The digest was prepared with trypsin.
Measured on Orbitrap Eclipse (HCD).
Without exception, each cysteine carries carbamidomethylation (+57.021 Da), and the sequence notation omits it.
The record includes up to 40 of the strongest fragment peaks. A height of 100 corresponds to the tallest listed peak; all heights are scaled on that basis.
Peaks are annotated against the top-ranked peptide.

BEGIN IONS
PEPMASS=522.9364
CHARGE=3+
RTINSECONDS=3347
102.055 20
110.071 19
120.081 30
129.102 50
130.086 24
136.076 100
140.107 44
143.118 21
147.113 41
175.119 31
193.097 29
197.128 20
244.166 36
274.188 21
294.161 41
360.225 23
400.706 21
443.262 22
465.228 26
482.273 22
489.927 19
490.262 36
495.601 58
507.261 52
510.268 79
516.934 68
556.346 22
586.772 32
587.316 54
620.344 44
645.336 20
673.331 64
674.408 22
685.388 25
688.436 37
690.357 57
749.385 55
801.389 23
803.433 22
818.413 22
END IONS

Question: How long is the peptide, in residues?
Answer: Peptide length = 12 residues.

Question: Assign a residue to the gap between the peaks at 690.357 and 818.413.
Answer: That is a gap of 128.056, so it matches glutamine (Q) (residue mass 128.059).

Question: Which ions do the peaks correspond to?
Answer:
y1 147.11
y3 360.23
y4 507.26
y5 620.34
y6 749.39
b5 690.36
b6 818.41
y1-H2O 129.10
y1-NH3 130.09
y4-CH4SO 443.26
y5-CH4SO 556.35
y6-CH4SO 685.39
b4-NH3 510.27
b5-NH3 673.33
b6-NH3 801.39
b6-H2O^2 400.71
b7-H2O^2 465.23
precursor-H2O^3 516.93
immonium E 102.06
immonium Y 136.08

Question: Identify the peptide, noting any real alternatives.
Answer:
* QLREYQELM[Oxidation]NVK [99%]